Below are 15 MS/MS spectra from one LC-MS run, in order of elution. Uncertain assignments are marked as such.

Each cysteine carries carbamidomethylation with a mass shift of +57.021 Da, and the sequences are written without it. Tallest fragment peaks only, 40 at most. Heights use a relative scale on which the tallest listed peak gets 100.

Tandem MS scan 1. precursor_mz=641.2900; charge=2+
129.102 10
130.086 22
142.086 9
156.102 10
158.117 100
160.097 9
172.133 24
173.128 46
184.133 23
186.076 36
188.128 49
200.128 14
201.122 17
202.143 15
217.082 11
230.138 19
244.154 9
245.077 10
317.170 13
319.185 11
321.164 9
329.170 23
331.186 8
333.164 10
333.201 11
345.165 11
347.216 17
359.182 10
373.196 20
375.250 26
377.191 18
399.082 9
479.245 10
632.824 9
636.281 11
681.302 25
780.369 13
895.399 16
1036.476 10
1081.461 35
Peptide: SLGEDVSDSGTSK
Confidence in the match: good
PTMs: none
Precursor error: -6.0 ppm
Source protein: Histone-lysine N-methyltransferase, H3 lysine-36 specific (NSD1, Q96L73)
Species: Homo sapiens
Precursor neutral mass: 1280.565 Da
Peak assignments: {"y5": 479.245, "y7": 681.302, "y8": 780.369, "y9": 895.399, "y11": 1081.461, "b2": 201.122, "y1-H2O": 129.102, "y1-NH3": 130.086, "a2": 173.128}

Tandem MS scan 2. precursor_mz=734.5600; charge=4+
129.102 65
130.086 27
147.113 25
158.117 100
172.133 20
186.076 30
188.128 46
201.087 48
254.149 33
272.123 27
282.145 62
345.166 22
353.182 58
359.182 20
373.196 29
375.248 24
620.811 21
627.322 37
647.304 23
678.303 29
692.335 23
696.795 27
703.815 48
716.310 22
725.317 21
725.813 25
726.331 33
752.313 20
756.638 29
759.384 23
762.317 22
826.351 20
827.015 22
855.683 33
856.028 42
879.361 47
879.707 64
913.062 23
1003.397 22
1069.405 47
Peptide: EAVAAEVKN(deam)EEEDQKEDEEDQNEEK
Confidence in the match: tentative
Competing matches: EAVAAEVKNEEEDQ(deam)KEDEEDQNEEK (speculative)
Source protein: High mobility group nucleosome-binding domain-containing protein 5 (HMGN5, P82970)
Species: Homo sapiens
Precursor neutral mass: 2934.211 Da
Peak assignments (top candidate): {"y1": 147.113, "y5": 647.304, "y6": 762.317, "y11++": 696.795, "y17++": 1069.405, "y21+++": 855.683, "y22+++": 879.361, "b2": 201.087, "b19+++": 725.317, "y1-H2O": 129.102, "y1-NH3": 130.086, "y8-NH3": 1003.397, "y12-NH3++": 752.313, "b3-H2O": 282.145, "b4-H2O": 353.182, "internal AAE": 272.123}

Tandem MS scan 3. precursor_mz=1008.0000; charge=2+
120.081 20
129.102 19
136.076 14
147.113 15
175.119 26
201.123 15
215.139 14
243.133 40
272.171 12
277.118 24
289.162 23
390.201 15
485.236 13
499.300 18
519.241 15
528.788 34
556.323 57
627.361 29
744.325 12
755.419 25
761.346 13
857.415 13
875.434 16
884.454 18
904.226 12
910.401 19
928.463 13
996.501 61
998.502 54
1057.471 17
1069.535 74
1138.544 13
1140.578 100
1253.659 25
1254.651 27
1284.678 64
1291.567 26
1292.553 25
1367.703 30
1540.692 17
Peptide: IEFEQNLAANEQAGPINR selected as M+1
Confidence in the match: good
PTMs: none
Source protein: E3 ubiquitin-protein ligase BRE1B (RNF40, O75150)
Species: Homo sapiens
Precursor neutral mass: 2013.985 Da (M+1 peak)
Peak assignments: {"y1": 175.119, "y2": 289.162, "y4": 499.300, "y5": 556.323, "y6": 627.361, "y7": 755.419, "y8": 884.454, "y9": 998.502, "y10": 1069.535, "y11": 1140.578, "y12": 1253.659, "y13": 1367.703, "b2": 243.133, "b3": 390.201, "b4": 519.241, "b6": 761.346, "b6-NH3": 744.325, "b7-NH3": 857.415, "a2": 215.139, "internal EF": 277.118, "internal EQNL": 485.236, "immonium F": 120.081, "y12 13C": 1254.651}

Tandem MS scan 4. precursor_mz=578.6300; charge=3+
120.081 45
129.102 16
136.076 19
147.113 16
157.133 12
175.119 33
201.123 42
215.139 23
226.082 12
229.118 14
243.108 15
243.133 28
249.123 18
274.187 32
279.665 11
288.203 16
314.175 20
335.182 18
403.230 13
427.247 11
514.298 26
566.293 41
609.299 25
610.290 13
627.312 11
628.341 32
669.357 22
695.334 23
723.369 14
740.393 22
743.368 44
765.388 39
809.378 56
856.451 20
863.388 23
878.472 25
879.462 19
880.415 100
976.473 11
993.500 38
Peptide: IEAINQAIANEYEVR selected as M+1
Confidence in the match: good
PTMs: none
Source protein: Protein FAM98A (FAM98A, Q8NCA5)
Species: Homo sapiens
Precursor neutral mass: 1732.868 Da (M+1 peak)
Peak assignments: {"y1": 175.119, "y2": 274.187, "y3": 403.230, "y4": 566.293, "y5": 695.334, "y6": 809.378, "y7": 880.415, "y8": 993.500, "b2": 243.133, "b3": 314.175, "b6": 669.357, "b7": 740.393, "y7-NH3": 863.388, "y8-NH3": 976.473, "b7-NH3": 723.369, "a2": 215.139, "internal EV-CO": 201.123, "internal EV": 229.118, "internal NQ": 243.108, "immonium Y": 136.076}

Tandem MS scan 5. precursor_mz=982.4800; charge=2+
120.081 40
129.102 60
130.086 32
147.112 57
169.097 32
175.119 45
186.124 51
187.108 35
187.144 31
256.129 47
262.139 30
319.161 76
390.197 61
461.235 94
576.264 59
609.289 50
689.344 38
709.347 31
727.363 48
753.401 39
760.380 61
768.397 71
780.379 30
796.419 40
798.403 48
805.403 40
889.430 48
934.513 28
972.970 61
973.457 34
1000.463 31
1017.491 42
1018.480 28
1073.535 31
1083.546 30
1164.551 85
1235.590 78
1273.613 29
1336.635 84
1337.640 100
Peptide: (ac)-QIESKTAFQEALDAAGDK
Confidence in the match: firm
PTMs: acetylation on the N-terminus
Precursor error: -4.1 ppm
Source protein: Thioredoxin (TXN, P10599)
Species: Homo sapiens
Precursor neutral mass: 1962.945 Da
Peak assignments: {"y1": 147.112, "y2": 262.139, "y3": 319.161, "y4": 390.197, "y5": 461.235, "y6": 576.264, "y7": 689.344, "y8": 760.380, "y9": 889.430, "y10": 1017.491, "y11": 1164.551, "y12": 1235.590, "y13": 1336.635, "y1-H2O": 129.102, "y1-NH3": 130.086, "y10-NH3": 1000.463, "y12-H2O++": 609.289, "immonium F": 120.081, "y13 13C": 1337.640}

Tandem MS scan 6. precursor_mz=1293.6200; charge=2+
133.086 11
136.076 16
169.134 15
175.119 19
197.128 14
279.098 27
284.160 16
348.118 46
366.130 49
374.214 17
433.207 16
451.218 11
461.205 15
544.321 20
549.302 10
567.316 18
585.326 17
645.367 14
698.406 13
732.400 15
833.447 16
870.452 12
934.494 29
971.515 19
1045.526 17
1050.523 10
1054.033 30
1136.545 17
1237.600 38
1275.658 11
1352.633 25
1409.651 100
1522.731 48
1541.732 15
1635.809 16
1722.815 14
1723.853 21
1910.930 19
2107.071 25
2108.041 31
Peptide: YDSIPVSTSLLGDTSDTTSTGLAQR selected as M+1
Confidence in the match: good
PTMs: none
Source protein: Proteasome assembly chaperone 4 (PSMG4, Q5JS54)
Species: Homo sapiens
Precursor neutral mass: 2585.225 Da (M+1 peak)
Peak assignments: {"y1": 175.119, "y3": 374.214, "y5": 544.321, "y6": 645.367, "y7": 732.400, "y8": 833.447, "y9": 934.494, "y11": 1136.545, "y12": 1237.600, "y13": 1352.633, "y14": 1409.651, "y15": 1522.731, "y16": 1635.809, "y19": 1910.930, "y21++": 1054.033, "b2": 279.098, "b3": 366.130, "b3-H2O": 348.118, "b4-H2O": 461.205, "b10-H2O": 1045.526, "internal PV-CO": 169.134, "internal PV": 197.128, "internal PVS": 284.160, "internal PVSTSL": 585.326, "immonium Y": 136.076}

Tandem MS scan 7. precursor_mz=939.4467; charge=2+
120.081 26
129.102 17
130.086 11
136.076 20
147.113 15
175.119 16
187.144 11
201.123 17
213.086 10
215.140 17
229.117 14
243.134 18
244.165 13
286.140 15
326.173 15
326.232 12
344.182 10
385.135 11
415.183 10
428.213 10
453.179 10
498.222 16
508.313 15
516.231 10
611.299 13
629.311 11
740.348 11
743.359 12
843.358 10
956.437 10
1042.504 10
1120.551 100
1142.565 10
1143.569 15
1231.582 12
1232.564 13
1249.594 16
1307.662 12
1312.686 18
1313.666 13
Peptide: GDLETLQ(deam)PGDDVEFTIK
Confidence in the match: good
PTMs: deamidation on Q7
Precursor error: -8.2 ppm
Source protein: Cold shock domain-containing protein E1 (CSDE1, O75534)
Species: Homo sapiens
Precursor neutral mass: 1876.879 Da
Peak assignments: {"y1": 147.113, "y4": 508.313, "y10": 1120.551, "y11": 1249.594, "b3": 286.140, "b4": 415.183, "b5": 516.231, "b6": 629.311, "y1-H2O": 129.102, "y1-NH3": 130.086, "y11-H2O": 1231.582, "y11-NH3": 1232.564, "b5-H2O": 498.222, "b6-H2O": 611.299, "b7-H2O": 740.348, "internal TL-CO": 187.144, "internal DL-CO": 201.123, "internal TL": 215.140, "internal DL": 229.117, "internal LE": 243.134, "internal LET-H2O": 326.173, "internal LET": 344.182, "internal PGDD": 385.135, "immonium F": 120.081}

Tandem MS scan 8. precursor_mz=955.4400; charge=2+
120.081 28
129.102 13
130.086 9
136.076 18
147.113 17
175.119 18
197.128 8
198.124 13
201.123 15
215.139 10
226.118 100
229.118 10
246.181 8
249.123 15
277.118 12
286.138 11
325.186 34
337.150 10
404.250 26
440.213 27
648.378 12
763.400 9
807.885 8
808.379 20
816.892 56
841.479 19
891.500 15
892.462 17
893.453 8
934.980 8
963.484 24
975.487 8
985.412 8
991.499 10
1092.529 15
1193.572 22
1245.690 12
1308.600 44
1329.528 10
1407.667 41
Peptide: FEPQVDTEAEDMISAVK selected as M+1
Confidence in the match: good
PTMs: none
Source protein: Tyrosine-protein kinase BAZ1B (BAZ1B, Q9UIG0)
Species: Homo sapiens
Precursor neutral mass: 1908.865 Da (M+1 peak)
Peak assignments: {"y1": 147.113, "y2": 246.181, "y4": 404.250, "y6": 648.378, "y7": 763.400, "y9": 963.484, "y10": 1092.529, "y11": 1193.572, "y12": 1308.600, "y13": 1407.667, "y15++": 816.892, "b2": 277.118, "y1-H2O": 129.102, "y1-NH3": 130.086, "y15-H2O++": 807.885, "y15-NH3++": 808.379, "a2": 249.123, "internal PQ-CO": 198.124, "internal IS": 201.123, "internal PQ": 226.118, "internal PQV": 325.186, "internal PQVD": 440.213, "immonium F": 120.081}

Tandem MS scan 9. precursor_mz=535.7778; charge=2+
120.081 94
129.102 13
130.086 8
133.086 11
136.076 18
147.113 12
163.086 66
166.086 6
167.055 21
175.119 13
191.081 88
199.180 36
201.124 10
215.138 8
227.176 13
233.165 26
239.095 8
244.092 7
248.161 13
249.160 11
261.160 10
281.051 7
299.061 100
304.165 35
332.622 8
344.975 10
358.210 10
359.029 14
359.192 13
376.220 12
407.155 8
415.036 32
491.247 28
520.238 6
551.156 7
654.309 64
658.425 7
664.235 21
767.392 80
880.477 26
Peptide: (carb)-FLLYDQTK
Confidence in the match: firm
PTMs: carbamylation on the N-terminus
Precursor error: -3.1 ppm
Source protein: Polymerase delta-interacting protein 2 (POLDIP2, Q9Y2S7)
Species: Homo sapiens
Precursor neutral mass: 1069.541 Da
Peak assignments: {"y1": 147.113, "y2": 248.161, "y3": 376.220, "y4": 491.247, "y5": 654.309, "y6": 767.392, "y7": 880.477, "b1": 191.081, "b2": 304.165, "y1-H2O": 129.102, "y1-NH3": 130.086, "y3-H2O": 358.210, "y3-NH3": 359.192, "a1": 163.086, "internal LL-CO": 199.180, "internal LL": 227.176, "internal DQ": 244.092, "internal YDQ": 407.155, "internal LYDQ": 520.238, "immonium F": 120.081, "immonium Y": 136.076}

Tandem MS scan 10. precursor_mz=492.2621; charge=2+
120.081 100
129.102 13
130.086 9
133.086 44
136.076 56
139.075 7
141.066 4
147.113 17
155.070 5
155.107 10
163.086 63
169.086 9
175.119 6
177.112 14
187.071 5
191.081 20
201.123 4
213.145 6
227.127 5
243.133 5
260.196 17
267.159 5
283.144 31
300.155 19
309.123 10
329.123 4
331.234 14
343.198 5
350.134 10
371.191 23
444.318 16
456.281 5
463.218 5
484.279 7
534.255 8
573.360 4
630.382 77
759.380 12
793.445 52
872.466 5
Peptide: (carb)-FYGELALK
Confidence in the match: firm
PTMs: carbamylation on the N-terminus
Precursor error: -2.8 ppm
Source protein: DNA-dependent protein kinase catalytic subunit (PRKDC, P78527)
Species: Homo sapiens
Precursor neutral mass: 982.510 Da
Peak assignments: {"y1": 147.113, "y2": 260.196, "y3": 331.234, "y4": 444.318, "y5": 573.360, "y6": 630.382, "y7": 793.445, "b1": 191.081, "y1-H2O": 129.102, "y1-NH3": 130.086, "a1": 163.086, "internal GE": 187.071, "internal EL": 243.133, "internal GEL": 300.155, "internal YGE": 350.134, "internal GELA": 371.191, "internal YGEL": 463.218, "immonium F": 120.081, "immonium Y": 136.076}

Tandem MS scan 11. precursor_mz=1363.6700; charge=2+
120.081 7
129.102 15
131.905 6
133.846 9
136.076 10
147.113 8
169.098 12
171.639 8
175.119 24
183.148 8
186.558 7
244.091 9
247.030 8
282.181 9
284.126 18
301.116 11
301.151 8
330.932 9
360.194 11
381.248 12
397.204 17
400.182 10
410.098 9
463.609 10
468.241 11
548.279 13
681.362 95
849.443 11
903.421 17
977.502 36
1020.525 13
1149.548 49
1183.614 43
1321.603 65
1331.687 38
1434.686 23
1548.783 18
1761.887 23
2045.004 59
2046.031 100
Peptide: VGQDPALPADTLLLGDGDAGSLTSASQR selected as M+1
Confidence in the match: good
PTMs: none
Source protein: Chromosome transmission fidelity protein 18 homolog (CHTF18, Q8WVB6)
Species: Homo sapiens
Precursor neutral mass: 2725.325 Da (M+1 peak)
Peak assignments: {"y1": 175.119, "y5": 548.279, "y10": 977.502, "y12": 1149.548, "y14": 1321.603, "y15": 1434.686, "y18": 1761.887, "y21": 2045.004, "b4": 400.182, "b7": 681.362, "b9": 849.443, "a2": 129.102, "internal PA": 169.098, "internal QD": 244.091, "internal PAL": 282.181, "internal DPA": 284.126, "internal GQD": 301.116}

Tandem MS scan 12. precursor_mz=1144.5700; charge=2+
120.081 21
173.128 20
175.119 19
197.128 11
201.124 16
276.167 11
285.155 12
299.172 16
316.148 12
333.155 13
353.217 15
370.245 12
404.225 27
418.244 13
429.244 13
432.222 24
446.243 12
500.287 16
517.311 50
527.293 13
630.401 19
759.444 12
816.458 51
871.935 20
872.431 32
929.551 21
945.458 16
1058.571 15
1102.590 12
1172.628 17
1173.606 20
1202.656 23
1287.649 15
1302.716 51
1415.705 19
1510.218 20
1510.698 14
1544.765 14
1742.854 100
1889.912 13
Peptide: VGIGAFPTEQDNEIGELLQTR selected as M+1
Confidence in the match: good
PTMs: none
Source protein: Adenylosuccinate synthetase isozyme 2 (ADSS2, P30520)
Species: Homo sapiens
Precursor neutral mass: 2287.125 Da (M+1 peak)
Peak assignments: {"y1": 175.119, "y2": 276.167, "y3": 404.225, "y4": 517.311, "y5": 630.401, "y6": 759.444, "y7": 816.458, "y8": 929.551, "y9": 1058.571, "y10": 1172.628, "y11": 1287.649, "y12": 1415.705, "y13": 1544.765, "y15": 1742.854, "y15++": 871.935, "y16": 1889.912, "y16++": 945.458, "y4-NH3": 500.287, "b6-H2O": 527.293, "b15-H2O": 1510.698, "internal GIGA": 299.172, "immonium F": 120.081, "y15++ 13C": 872.431}

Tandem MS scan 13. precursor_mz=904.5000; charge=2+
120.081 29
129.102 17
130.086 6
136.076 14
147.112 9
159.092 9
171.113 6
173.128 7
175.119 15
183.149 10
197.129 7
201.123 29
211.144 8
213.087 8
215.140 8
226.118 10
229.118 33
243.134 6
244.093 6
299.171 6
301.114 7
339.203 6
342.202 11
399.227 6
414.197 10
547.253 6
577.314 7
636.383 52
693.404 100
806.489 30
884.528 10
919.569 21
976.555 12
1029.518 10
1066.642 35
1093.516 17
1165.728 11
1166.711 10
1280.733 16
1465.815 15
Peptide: DLLGQDVFLIGPPGPLR selected as M+1
Confidence in the match: good
Competing matches: DLLGQ(deam)DVFLIGPPGPLR (speculative)
PTMs: none
Source protein: von Willebrand factor A domain-containing protein 8 (VWA8, A3KMH1)
Species: Homo sapiens
Precursor neutral mass: 1806.985 Da (M+1 peak)
Peak assignments (top candidate): {"y1": 175.119, "y6": 636.383, "y7": 693.404, "y8": 806.489, "y9": 919.569, "y10": 1066.642, "y12": 1280.733, "y14": 1465.815, "b2": 229.118, "b3": 342.202, "b4": 399.227, "a2": 201.123, "internal LG": 171.113, "internal PL-CO": 183.149, "internal PL": 211.144, "internal QD": 244.093, "internal LGQ": 299.171, "internal GQD": 301.114, "internal LGQD": 414.197, "immonium F": 120.081}

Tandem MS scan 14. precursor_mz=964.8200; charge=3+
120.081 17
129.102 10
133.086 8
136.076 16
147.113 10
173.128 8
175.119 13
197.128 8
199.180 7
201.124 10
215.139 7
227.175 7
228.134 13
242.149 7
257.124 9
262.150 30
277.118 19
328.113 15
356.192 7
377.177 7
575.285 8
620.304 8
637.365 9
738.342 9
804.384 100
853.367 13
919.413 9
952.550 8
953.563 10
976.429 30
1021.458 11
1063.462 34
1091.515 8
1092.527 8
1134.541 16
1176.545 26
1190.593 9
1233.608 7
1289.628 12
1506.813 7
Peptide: FEINAYDPAIVQQLILSGDPSSGVDSR selected as M+1
Confidence in the match: good
PTMs: none
Source protein: Dual E2 ubiquitin-conjugating enzyme/E3 ubiquitin-protein ligase BIRC6 (BIRC6, Q9NR09)
Species: Homo sapiens
Precursor neutral mass: 2891.438 Da (M+1 peak)
Peak assignments: {"y1": 175.119, "y2": 262.150, "y3": 377.177, "y6": 620.304, "y8": 804.384, "y9": 919.413, "y10": 976.429, "y11": 1063.462, "y12": 1176.545, "y13": 1289.628, "b2": 277.118, "b5": 575.285, "b6": 738.342, "b7": 853.367, "b9": 1021.458, "b10": 1134.541, "b11": 1233.608, "internal LS-CO": 173.128, "internal LI-CO": 199.180, "internal LS": 201.124, "internal LI": 227.175, "internal IN": 228.134, "internal QL": 242.149, "internal QQ": 257.124, "internal VQQ": 356.192, "internal PAIVQQ": 637.365, "immonium F": 120.081, "immonium Y": 136.076}

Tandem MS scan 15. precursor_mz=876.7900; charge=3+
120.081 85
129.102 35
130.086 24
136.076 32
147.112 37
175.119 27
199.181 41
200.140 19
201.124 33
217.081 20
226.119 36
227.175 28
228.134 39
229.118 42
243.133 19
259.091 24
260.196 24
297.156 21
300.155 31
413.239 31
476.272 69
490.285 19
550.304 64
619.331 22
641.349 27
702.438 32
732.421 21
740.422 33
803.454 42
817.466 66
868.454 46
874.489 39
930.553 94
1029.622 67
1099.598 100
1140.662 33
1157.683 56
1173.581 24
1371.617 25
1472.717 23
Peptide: LLGELDVGDSEENVQVLDLLSELK selected as M+1
Confidence in the match: good
PTMs: none
Source protein: HAUS augmin-like complex subunit 8 (HAUS8, Q9BT25)
Species: Homo sapiens
Precursor neutral mass: 2627.348 Da (M+1 peak)
Peak assignments: {"y1": 147.112, "y2": 260.196, "y4": 476.272, "y6": 702.438, "y7": 817.466, "y8": 930.553, "y9": 1029.622, "y10": 1157.683, "b2": 227.175, "b4": 413.239, "b6": 641.349, "b7": 740.422, "b13": 1371.617, "y1-H2O": 129.102, "y1-NH3": 130.086, "y10-NH3": 1140.662, "a2": 199.181, "internal VQ-CO": 200.140, "internal LS": 201.124, "internal SE": 217.081, "internal VQ": 228.134, "internal LD": 229.118, "internal EL": 243.133, "internal EE": 259.091, "internal LGE": 300.155}

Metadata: Sampled organism(s): Homo sapiens. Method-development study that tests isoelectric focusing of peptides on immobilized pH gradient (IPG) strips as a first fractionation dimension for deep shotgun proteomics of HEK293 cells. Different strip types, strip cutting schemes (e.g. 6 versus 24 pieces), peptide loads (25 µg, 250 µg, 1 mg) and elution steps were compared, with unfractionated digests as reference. Recorded for this sample: run type: fraction series; strain: HEK293; material: cells; dose: 250 µg peptide; fraction: 01. Digestion was done with trypsin. These are HCD spectra.